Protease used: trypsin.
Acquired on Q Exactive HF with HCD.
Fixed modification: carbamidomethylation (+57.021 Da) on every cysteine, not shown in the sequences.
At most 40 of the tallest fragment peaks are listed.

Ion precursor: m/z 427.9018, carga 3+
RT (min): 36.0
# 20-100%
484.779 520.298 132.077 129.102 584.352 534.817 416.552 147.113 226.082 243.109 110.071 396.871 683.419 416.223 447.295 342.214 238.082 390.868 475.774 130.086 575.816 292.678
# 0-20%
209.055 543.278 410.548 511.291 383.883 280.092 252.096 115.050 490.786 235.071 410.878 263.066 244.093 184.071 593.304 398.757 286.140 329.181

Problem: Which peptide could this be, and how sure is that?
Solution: NQADGLVHATKK
How sure: high, 99%
Competing matches: nothing close

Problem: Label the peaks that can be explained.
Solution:
- 147.113: y1
- 447.295: y4
- 584.352: y5
- 292.678: y5^2
- 683.419: y6
- 342.214: y6^2
- 398.757: y7^2
- 484.779: y9^2
- 520.298: y10^2
- 243.109: b2
- 129.102: y1-H2O
- 130.086: y1-NH3
- 475.774: y9-H2O^2
- 511.291: y10-H2O^2
- 575.816: y11-NH3^2
- 226.082: b2-NH3
- 244.093: internal ADG
- 286.140: internal DGL
- 110.071: Imm-H

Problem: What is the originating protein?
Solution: Chaperone protein DnaK (dnaK, A0A7T8EAF8, Shewanella algae), residues 536 to 547; the same sequence is also encoded elsewhere (other genes: 2).